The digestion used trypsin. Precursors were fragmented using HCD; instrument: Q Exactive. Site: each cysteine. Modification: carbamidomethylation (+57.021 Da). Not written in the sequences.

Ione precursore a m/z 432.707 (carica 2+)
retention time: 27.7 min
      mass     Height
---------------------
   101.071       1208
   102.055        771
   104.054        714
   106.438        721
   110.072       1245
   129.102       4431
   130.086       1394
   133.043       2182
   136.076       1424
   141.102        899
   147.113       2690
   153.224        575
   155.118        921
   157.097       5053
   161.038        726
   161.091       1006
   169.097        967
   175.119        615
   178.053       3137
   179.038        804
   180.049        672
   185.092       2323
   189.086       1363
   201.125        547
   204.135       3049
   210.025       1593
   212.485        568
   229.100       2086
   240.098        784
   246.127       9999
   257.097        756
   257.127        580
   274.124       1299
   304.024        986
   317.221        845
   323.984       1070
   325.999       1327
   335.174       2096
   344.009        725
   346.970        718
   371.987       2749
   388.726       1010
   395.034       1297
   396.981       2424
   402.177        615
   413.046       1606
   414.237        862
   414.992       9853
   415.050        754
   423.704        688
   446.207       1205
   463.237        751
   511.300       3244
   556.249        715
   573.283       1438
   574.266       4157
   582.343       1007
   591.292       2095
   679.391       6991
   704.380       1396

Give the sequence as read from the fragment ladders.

Precursor m/z 432.707, charge 2+, neutral mass 863.399 Da.

y-ion series, C-terminus onward, starting at 19.018 (water plus a proton):
y1 147.113: +128.095 = K
y2 204.135: +57.022 = G
y3 335.174: +131.039 = M
y4 463.237: +128.063 = Q
y5 591.292: +128.055 = Q
y6 704.380: +113.088 = L/I
Difference between MH+ and the last y ion: 160.03 = C(+57.02)

For the b series, read from the N-terminus and start from a proton (1.007):
b2 274.124: +273.117 = a mass that would fit C(+57.02) + L/I, or S + W
b3 402.177: +128.053 = Q

We match the spectrum to CLQQMGK, calculated mass 863.399 Da. Caveat: nothing in these steps tells L from I.

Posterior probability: 99%
Fragment matches: Q immonium 101.071 | M immonium 104.054 | y1-H2O+ 129.102 | y1-NH3+ 130.086 | a1+ 133.043 | y1+ 147.113 | y2+ 204.135 | a2+ 246.127 | b2+ 274.124 | y3+ 335.174 | b3+ 402.177 | precursor-H2O++ 423.704 | y4-NH3+ 446.207 | y4+ 463.237 | y5-NH3+ 574.266 | y5+ 591.292 | y6+ 704.380